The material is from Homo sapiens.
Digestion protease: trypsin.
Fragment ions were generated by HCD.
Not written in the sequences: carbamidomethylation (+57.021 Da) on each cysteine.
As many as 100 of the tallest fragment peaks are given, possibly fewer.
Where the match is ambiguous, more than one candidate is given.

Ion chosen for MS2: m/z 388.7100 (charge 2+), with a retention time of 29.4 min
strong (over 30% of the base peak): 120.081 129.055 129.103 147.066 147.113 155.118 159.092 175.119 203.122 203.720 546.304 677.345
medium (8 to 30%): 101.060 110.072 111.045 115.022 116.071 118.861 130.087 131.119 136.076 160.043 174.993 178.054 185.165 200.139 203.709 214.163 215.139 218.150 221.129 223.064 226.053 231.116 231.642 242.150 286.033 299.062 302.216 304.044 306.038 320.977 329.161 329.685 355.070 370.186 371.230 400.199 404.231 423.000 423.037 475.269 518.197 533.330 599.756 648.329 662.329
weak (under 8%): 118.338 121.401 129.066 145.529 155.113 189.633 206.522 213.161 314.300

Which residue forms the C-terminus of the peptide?
Lysine (K).

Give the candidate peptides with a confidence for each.
VMAAWAK, probability 99%

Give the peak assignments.
m/z 129.103: y1-H2O
m/z 130.087: y1-NH3
m/z 147.113: y1
m/z 159.092: Imm-W
m/z 200.139: y2-H2O
m/z 203.122: a2
m/z 218.150: y2
m/z 231.116: b2
m/z 329.161: int. AAW
m/z 400.199: int. AAWA
m/z 404.231: y3
m/z 475.269: y4
m/z 546.304: y5
m/z 677.345: y6

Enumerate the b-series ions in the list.
b2.

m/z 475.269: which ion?
The ion y4 accounts for m/z 475.269: the last 4 residues (AWAK), charge 1+.

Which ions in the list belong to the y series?
y1, y2, y3, y4, y5 and y6.